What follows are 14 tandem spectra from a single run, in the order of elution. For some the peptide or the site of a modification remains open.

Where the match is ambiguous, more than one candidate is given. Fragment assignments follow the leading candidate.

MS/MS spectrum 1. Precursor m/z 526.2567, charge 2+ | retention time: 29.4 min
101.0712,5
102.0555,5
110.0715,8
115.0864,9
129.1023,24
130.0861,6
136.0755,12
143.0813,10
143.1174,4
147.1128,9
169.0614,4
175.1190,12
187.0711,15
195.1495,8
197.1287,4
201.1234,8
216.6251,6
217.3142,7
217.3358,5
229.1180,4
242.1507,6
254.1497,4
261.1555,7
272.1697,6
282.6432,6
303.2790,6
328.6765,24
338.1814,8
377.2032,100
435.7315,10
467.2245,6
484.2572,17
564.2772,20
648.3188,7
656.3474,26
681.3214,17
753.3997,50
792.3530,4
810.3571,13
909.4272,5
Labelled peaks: 147.1128 y1 +K | 261.1555 y2 +N | 681.3214 y6 | 810.3571 y7 +E | 909.4272 y8 +V | 143.0813 b2 +AA | 242.1507 b3 +V | 129.1023 y1-H2O | 130.0861 y1-NH3 | 792.3530 y7-H2O | 115.0864 a2 | 102.0555 immonium E | 136.0755 immonium Y
Ranked matches:
  AAVEGAYENK - very strong
Intensity explained: 25%
From protein: Isoform LCRMP-1 of Dihydropyrimidinase-related protein 1 (CRMP1, Q14194-2)
Protein positions: 37-46
Species: Homo sapiens

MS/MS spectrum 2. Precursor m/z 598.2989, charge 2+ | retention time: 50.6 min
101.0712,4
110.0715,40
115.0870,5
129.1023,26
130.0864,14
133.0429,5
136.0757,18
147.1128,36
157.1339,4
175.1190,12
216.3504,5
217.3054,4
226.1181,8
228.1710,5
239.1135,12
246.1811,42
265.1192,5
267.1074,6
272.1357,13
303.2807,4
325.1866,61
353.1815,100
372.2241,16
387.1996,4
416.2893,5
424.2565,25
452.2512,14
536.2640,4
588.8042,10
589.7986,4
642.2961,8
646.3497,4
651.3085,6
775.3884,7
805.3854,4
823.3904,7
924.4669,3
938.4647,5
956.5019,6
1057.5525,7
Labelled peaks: none
Ranked matches: not identified

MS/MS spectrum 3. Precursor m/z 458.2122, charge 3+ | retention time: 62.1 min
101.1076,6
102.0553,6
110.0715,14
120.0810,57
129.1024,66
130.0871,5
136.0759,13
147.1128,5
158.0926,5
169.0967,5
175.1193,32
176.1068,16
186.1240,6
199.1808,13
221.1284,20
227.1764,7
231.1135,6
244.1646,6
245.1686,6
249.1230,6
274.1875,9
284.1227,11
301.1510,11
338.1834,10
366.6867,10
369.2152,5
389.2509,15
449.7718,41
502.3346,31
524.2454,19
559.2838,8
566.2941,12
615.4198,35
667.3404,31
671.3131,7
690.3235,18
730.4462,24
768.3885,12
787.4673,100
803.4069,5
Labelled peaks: 175.1193 y1 +R | 338.1834 y2 +Y | 524.2454 y4 +GE | 671.3131 y5 +F | 158.0926 y1-NH3 | 101.1076 immonium K | 102.0553 immonium E | 120.0810 immonium F | 136.0759 immonium Y
Ranked matches:
  PMKDETFGEYR - moderate

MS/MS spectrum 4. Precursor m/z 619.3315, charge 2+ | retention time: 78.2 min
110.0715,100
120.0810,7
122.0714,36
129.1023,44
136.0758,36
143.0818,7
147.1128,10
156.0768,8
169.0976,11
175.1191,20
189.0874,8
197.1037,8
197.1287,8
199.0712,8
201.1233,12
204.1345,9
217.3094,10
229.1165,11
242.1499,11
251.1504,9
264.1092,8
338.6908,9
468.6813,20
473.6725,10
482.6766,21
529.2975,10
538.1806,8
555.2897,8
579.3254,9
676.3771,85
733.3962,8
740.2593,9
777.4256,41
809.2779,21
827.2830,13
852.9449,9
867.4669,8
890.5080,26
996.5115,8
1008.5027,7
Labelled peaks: 156.0768 y1 +H | 555.2897 y5 | 867.4669 y8 +ALQ | 996.5115 y9 +E | 143.0818 b2 +AA | 242.1499 b3 +V | 251.1504 y2-H2O | 110.0715 immonium H
Ranked matches:
  AAVEALQSQALH - moderate

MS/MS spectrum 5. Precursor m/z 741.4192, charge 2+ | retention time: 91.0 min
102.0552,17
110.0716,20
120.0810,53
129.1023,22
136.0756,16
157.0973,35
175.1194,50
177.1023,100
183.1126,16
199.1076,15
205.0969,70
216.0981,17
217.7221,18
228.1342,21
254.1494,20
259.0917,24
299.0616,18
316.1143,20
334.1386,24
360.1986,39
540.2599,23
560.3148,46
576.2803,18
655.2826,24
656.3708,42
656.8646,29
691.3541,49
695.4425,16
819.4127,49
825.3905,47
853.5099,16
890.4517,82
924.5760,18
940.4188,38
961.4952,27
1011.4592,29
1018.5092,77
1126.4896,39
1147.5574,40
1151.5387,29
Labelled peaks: 695.4425 y7 | 853.5099 y9 +SA | 129.1023 y1-H2O | 183.1126 b2-H2O | 254.1494 b3-H2O
Ranked matches:
  ISAASQASAPILGAPK - weak

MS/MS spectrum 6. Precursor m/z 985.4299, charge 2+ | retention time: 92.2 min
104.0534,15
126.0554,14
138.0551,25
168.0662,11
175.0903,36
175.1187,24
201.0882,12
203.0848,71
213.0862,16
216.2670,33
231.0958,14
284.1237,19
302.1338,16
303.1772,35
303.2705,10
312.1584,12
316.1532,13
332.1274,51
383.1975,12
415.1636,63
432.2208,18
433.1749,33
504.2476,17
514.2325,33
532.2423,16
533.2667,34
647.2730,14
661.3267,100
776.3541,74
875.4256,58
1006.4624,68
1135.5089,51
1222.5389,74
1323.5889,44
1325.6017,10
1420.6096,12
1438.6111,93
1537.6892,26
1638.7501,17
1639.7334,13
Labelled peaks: 175.1187 y1 +R | 303.1772 y2 +Q | 432.2208 y3 +E | 533.2667 y4 +T | 661.3267 y6 +GA | 776.3541 y7 +N(+0.98) | 875.4256 y8 +V | 1006.4624 y9 +M | 1135.5089 y10 +E | 1222.5389 y11 +S | 1323.5889 y12 +T | 1438.6111 y13 +D | 1537.6892 y14 +V | 203.0848 b2 +MA | 332.1274 b3 +E | 433.1749 b4 +T | 532.2423 b5 +V | 647.2730 b6 +D | 1420.6096 y13-H2O | 415.1636 b4-H2O | 514.2325 b5-H2O | 175.0903 a2 | 504.2476 a5 | 201.0882 internal AE | 213.0862 internal ET-H2O | 231.0958 internal ET | 284.1237 internal AET-H2O | 302.1338 internal AET | 316.1532 internal TVD | 104.0534 immonium M
Ranked matches:
  MAETVDTSEMVN(+0.98)GATEQR - very strong
Intensity explained: 88%
From protein: Spectrin beta chain, non-erythrocytic 1 (SPTBN1, Q01082)
Protein positions: 2141-2158
Species: Homo sapiens

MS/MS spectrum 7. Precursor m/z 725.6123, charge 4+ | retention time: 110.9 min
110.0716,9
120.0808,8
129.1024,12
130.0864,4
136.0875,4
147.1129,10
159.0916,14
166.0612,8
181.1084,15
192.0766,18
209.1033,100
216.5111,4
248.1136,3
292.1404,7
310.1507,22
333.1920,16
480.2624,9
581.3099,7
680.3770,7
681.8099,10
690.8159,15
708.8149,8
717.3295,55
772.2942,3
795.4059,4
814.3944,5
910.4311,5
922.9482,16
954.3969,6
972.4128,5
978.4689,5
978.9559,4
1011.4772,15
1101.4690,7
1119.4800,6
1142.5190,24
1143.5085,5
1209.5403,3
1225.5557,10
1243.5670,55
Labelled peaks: 147.1129 y1 +K | 717.3295 y12^2 | 922.9482 y16^2 | 814.3944 b8 | 129.1024 y1-H2O | 130.0864 y1-NH3 | 708.8149 y12-NH3^2 | 978.4689 y17-NH3^2
Ranked matches:
  TQDGVALEIQPLNSQEGIDN(+0.98)EEKDKK - very weak
  TQDGVALEIQPLN(+0.98)SQEGIDNEEKDKK - very weak
  C(+57.02)GPLC(+57.02)TRENIMVAFKGVWTQAFWK - very weak

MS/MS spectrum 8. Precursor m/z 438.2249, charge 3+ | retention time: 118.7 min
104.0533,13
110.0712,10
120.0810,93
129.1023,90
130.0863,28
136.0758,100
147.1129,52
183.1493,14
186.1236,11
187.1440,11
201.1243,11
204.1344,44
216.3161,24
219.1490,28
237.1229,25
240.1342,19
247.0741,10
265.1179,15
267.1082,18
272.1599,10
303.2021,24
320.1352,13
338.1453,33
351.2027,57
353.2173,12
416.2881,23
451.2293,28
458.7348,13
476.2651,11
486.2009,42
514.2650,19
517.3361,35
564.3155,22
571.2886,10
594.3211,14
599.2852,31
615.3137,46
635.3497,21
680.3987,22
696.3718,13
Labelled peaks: 147.1129 y1 +K | 204.1344 y2 +G | 351.2027 y3 +F | 514.2650 y4 +Y | 615.3137 y5 +T | 486.2009 b4 | 599.2852 b5 +L | 129.1023 y1-H2O | 130.0863 y1-NH3 | 186.1236 y2-H2O | 696.3718 y6-H2O | 240.1342 b2-H2O | 571.2886 a5 | 201.1243 internal VT | 237.1229 internal TY-CO | 265.1179 internal TY | 104.0533 immonium M | 120.0810 immonium F | 136.0758 immonium Y
Ranked matches:
  EKMD(-18.01)LVTYFGK - weak
  E(-18.01)KMDLVTYFGK - very weak

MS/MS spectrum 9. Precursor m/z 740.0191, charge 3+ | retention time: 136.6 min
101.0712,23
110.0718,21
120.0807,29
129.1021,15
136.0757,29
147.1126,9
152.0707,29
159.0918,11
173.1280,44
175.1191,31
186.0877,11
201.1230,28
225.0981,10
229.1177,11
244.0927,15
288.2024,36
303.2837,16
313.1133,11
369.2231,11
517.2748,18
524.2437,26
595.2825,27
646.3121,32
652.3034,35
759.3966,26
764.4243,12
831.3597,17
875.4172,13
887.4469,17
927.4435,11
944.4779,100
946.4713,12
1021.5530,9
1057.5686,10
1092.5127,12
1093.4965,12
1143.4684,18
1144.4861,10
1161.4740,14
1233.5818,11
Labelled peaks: none
Ranked matches: not identified

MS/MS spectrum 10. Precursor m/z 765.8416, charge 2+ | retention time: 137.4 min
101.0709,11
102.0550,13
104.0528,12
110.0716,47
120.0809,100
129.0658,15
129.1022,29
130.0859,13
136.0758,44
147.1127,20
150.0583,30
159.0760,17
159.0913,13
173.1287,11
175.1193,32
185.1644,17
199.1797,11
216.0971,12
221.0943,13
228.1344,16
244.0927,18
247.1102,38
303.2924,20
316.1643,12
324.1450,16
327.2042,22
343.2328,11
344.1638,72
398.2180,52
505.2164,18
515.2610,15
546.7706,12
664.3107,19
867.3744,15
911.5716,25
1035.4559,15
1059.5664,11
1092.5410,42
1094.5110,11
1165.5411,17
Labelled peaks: 150.0583 y1 +M | 221.0943 y2 +A | 664.3107 y7 | 159.0760 b2 +AS | 1035.4559 b11 | 316.1643 internal PAF | 515.2610 internal PAFAGA | 101.0709 immonium Q | 104.0528 immonium M | 120.0809 immonium F | 136.0758 immonium Y
Ranked matches:
  ASYGQSAAMPAFAGAM - moderate

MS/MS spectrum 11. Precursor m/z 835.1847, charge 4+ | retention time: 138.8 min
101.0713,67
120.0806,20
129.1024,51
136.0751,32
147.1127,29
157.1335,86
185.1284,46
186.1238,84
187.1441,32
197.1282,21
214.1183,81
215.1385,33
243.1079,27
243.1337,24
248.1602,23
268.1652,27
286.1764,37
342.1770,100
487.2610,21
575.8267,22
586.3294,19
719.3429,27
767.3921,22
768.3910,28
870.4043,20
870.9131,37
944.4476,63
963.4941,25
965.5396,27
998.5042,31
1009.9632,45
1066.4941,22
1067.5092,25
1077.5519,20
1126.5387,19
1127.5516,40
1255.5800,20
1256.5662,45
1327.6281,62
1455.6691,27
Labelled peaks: 147.1127 y1 +K | 248.1602 y2 +T | 185.1284 b2 +AI | 129.1024 y1-H2O | 157.1335 a2 | 101.0713 immonium Q | 120.0806 immonium F | 136.0751 immonium Y
Ranked matches:
  AINNEMAHQLYVLQVLTFNLLEDRMMTK as its M+2 isotope - very weak

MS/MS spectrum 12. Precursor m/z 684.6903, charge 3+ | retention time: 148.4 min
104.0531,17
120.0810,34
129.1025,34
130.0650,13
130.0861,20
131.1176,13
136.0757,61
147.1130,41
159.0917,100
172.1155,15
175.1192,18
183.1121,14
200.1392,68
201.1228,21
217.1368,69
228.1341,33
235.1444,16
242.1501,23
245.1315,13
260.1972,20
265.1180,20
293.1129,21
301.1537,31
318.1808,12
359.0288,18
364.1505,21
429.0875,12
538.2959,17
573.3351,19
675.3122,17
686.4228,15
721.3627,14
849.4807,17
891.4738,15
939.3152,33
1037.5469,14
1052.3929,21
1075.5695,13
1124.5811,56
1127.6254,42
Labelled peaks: 147.1130 y1 +K | 260.1972 y2 +I | 228.1341 b2 +NL | 129.1025 y1-H2O | 130.0861 y1-NH3 | 200.1392 a2
Ranked matches:
  NLR(+0.98)NLAEDEAHAC(+57.02)AILIK - very weak
  NLRN(+0.98)LAEDEAHAC(+57.02)AILIK - very weak

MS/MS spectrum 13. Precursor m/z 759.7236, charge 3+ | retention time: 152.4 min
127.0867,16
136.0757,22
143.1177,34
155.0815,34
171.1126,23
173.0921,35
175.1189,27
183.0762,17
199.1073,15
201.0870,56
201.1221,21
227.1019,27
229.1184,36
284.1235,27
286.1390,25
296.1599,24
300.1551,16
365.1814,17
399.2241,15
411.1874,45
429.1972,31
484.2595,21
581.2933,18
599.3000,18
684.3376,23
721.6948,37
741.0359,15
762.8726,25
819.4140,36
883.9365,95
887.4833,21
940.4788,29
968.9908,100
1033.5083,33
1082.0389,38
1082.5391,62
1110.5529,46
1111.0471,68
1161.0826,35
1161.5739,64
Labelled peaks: 887.4833 y8 | 399.2241 b4 | 940.4788 b9-H2O
Ranked matches:
  VLGEEVSFPLTGC(+57.02)LGQVVEDK as its M+1 isotope - weak

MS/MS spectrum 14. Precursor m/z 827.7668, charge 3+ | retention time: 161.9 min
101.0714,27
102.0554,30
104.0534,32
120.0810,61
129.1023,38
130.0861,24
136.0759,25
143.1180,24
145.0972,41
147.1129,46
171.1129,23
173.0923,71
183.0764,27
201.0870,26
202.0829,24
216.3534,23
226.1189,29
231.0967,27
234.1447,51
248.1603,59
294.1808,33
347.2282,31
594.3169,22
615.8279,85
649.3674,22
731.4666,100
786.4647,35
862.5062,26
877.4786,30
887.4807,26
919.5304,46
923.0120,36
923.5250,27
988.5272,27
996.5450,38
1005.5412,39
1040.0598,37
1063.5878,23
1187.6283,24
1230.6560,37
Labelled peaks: 147.1129 y1 +K | 248.1603 y2 +T | 786.4647 y14^2 | 923.0120 y17^2 +ASD | 996.5450 y18^2 +F | 1040.0598 y19^2 +S | 173.0923 b2 +TA | 129.1023 y1-H2O | 130.0861 y1-NH3 | 145.0972 a2 | 102.0554 immonium E | 120.0810 immonium F | 136.0759 immonium Y
Ranked matches:
  TATESFASDPILYRP(+15.99)VAVALDTK - very weak
  TATESFASDP(+15.99)ILYRPVAVALDTK - very weak

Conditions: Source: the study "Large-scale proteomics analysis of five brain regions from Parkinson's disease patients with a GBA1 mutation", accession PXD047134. In terms of species, the sample is from Homo sapiens. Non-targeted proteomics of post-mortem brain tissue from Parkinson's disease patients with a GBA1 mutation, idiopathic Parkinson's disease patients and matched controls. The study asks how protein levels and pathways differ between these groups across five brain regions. Recorded for this sample: material: brain tissue; clinical group: control. Proteolytic enzyme: trypsin. Fragmentation was carried out by HCD, with Q Exactive HF as the instrument.